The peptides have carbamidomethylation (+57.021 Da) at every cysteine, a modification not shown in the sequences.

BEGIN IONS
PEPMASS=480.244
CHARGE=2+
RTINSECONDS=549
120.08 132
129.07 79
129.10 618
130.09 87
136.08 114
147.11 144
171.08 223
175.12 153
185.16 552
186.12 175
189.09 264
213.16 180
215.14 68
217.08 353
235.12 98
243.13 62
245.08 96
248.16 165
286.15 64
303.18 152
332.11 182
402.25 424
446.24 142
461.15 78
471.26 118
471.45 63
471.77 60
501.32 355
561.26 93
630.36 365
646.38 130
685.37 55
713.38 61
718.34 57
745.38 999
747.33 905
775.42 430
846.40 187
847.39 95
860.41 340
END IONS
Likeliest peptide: IVGEDSPSR [secure]
Molecular formula: C39H66N12O16
Calculated monoisotopic mass: 958.4720 Da
Measured neutral mass: 958.473 Da
Order not fixed by the main ion series: G3-E4, S6-S8
Peak identities:
mz,ion
175.12,y1
185.16,a2
213.16,b2
446.24,y4
561.26,y5
747.33,y7
846.40,y8
Apparently also in the isolation window: TDDEVVQR/2 at m/z 481.23, with b2 217.08, y2 303.18, b3 332.11, y3 402.25, b4 461.15, y4 501.32, y5 630.36, y6 745.38, y7 860.41

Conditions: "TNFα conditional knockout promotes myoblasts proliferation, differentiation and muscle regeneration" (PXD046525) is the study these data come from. This one is from Mus musculus. Experimental condition: material: primary myoblasts; genotype: floxed control (Tnf flox); time: 2 days differentiation; extract: nuclear protein fraction. The proteins had been digested by trypsin. MS2 spectra: HCD, acquired on Orbitrap Exploris 480.